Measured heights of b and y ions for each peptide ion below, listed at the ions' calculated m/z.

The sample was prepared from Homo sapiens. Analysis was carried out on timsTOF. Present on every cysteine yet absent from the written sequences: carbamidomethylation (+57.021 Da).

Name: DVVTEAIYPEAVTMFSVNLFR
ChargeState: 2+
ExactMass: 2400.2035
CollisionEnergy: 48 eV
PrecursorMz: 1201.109
#m/z	height	ion
549.314	0.809	y4
615.298	0.435	b6
728.383	1.000	b7
735.415	0.661	y6
882.483	0.678	y7
891.446	0.383	b8
1013.524	0.496	y8
1114.571	0.843	y9
1413.719	0.200	y12
1510.772	0.696	y13

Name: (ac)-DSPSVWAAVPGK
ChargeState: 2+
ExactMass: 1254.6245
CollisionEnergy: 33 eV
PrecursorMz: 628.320
#m/z	height	ion
245.077	0.577	b2
301.187	1.000	y3
400.255	0.627	y4
429.162	0.271	b4
471.293	0.337	y5
528.230	0.398	b5
542.330	0.510	y6
714.309	0.479	b6
728.409	0.449	y7
785.346	0.322	b7
827.477	0.373	y8
856.384	0.740	b8
914.509	0.275	y9
955.452	0.219	b9
1011.562	0.342	y10

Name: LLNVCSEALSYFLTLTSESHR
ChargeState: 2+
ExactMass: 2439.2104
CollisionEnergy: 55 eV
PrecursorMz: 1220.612
#m/z	height	ion
341.218	0.967	b3
440.287	0.347	b4
600.317	0.760	b5
615.284	0.207	y5
687.349	0.488	b6
716.332	0.653	y6
829.416	0.554	y7
887.429	0.636	b8
930.464	0.397	y8
1000.513	0.273	b9
1043.548	0.479	y9
1087.545	0.347	b10
1190.616	0.289	y10
1353.680	0.496	y11
1440.712	1.000	y12

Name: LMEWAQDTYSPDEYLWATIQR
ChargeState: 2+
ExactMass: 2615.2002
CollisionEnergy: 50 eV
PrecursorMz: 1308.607
#m/z	height	ion
416.262	1.000	y3
517.309	0.408	y4
560.254	0.299	b4
588.346	0.673	y5
631.291	0.259	b5
759.349	0.381	b6
774.426	0.510	y6
874.376	0.497	b7
887.510	0.259	y7
975.424	0.211	b8
1138.487	0.265	b9
1179.616	0.211	y9
1437.599	0.742	b12
1641.791	0.299	y13

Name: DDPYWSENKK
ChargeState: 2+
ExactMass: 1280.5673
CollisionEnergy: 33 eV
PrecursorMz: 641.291
#m/z	height	ion
231.061	0.269	b2
328.114	0.852	b3
389.251	0.406	y3
491.177	1.000	b4
518.293	0.428	y4
605.325	0.920	y5
677.257	0.428	b5
791.405	0.863	y6
954.468	0.731	y7
1051.521	0.491	y8

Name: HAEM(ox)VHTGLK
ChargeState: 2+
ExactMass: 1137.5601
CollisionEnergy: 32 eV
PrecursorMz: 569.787
#m/z	height	ion
209.103	0.295	b2
260.197	0.477	y2
317.218	0.447	y3
338.146	0.182	b3
418.266	1.000	y4
485.181	0.556	b4
555.325	0.526	y5
584.250	0.561	b5
654.393	0.271	y6
721.309	0.333	b6
801.429	0.122	y7
822.356	0.404	b7
879.378	0.241	b8
930.471	0.255	y8
992.462	0.168	b9
1001.508	0.439	y9

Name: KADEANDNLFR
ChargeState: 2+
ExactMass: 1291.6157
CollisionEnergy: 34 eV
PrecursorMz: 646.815
#m/z	height	ion
315.166	0.457	b3
322.187	0.465	y2
444.209	0.740	b4
515.246	0.819	b5
549.314	0.409	y4
629.289	0.874	b6
664.341	0.252	y5
778.384	0.205	y6
849.421	0.488	y7
978.464	0.291	y8
1093.491	1.000	y9
1118.511	0.386	b10
1164.528	0.732	y10

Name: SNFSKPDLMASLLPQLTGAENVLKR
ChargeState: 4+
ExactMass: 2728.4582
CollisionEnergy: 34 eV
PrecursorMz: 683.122
#m/z	height	ion
349.151	0.494	b3
415.248	0.136	y7++
416.298	0.549	y3
436.183	0.938	b4
443.759	0.432	y8++
494.283	0.766	y9++
510.745	0.710	b9++
515.366	0.327	y4
546.263	0.333	b10++
550.825	0.642	y10++
564.278	0.827	b5
589.779	0.815	b11++
614.854	1.000	y11++
629.409	0.321	y5
661.330	0.179	b6
663.380	1.000	y12++
719.922	0.605	y13++
776.357	0.469	b7
776.464	0.543	y14++
815.419	0.648	b15++
819.981	0.481	y15++
829.489	0.346	y7
855.499	0.216	y16++
886.510	0.543	y8
889.441	0.457	b8
987.558	0.778	y9
1020.482	0.451	b9
1091.519	0.302	b10
1100.642	0.278	y10
1178.551	0.747	b11
1325.754	0.370	y12
1404.719	0.340	b13

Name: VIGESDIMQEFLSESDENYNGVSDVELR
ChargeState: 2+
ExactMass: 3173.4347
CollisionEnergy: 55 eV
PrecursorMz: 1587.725
#m/z	height	ion
417.246	1.000	y3
714.367	0.750	b7
718.373	0.728	y6
1394.655	0.304	y12
1509.682	0.500	y13

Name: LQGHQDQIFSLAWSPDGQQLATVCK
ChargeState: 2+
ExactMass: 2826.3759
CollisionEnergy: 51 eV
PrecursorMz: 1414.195
#m/z	height	ion
507.260	0.216	y4
920.458	1.000	b8
1216.599	0.702	y11
1303.631	0.269	y12
1338.680	0.373	b12

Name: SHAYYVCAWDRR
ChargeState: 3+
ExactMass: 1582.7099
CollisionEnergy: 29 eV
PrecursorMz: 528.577
#m/z	height	ion
225.098	0.178	b2
296.135	0.311	b3
331.220	0.374	y2
352.185	0.198	y5++
432.201	0.152	y6++
446.247	0.183	y3
459.199	0.154	b4
563.267	0.301	y8++
622.262	0.245	b5
632.326	0.193	y4
644.798	1.000	y9++
680.317	0.816	y10++
703.363	0.093	y5
721.330	0.108	b6
952.398	0.144	b8
962.463	0.144	y7
1125.526	0.122	y8
1253.504	0.112	b10

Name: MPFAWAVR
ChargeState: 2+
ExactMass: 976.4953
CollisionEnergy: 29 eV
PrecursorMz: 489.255
#m/z	height	ion
229.101	0.467	b2
376.169	0.397	b3
447.206	0.397	b4
531.304	1.000	y4
602.341	0.799	y5
704.323	0.477	b6
749.409	0.874	y6
846.462	0.809	y7

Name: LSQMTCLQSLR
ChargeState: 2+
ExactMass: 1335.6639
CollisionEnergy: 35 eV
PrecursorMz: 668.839
#m/z	height	ion
329.182	1.000	b3
503.294	0.951	y4
616.378	0.469	y5
776.408	0.556	y6
877.456	0.593	y7
962.443	0.568	b8
1008.497	0.629	y8
1049.475	0.852	b9
1136.555	0.457	y9
1223.587	0.432	y10

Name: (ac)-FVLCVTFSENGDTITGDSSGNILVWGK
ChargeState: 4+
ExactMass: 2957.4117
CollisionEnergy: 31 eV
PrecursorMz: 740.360
#m/z	height	ion
602.366	0.891	y5
860.431	1.000	y17++
973.547	0.364	y9
1025.490	0.854	y20++
1232.627	0.661	y12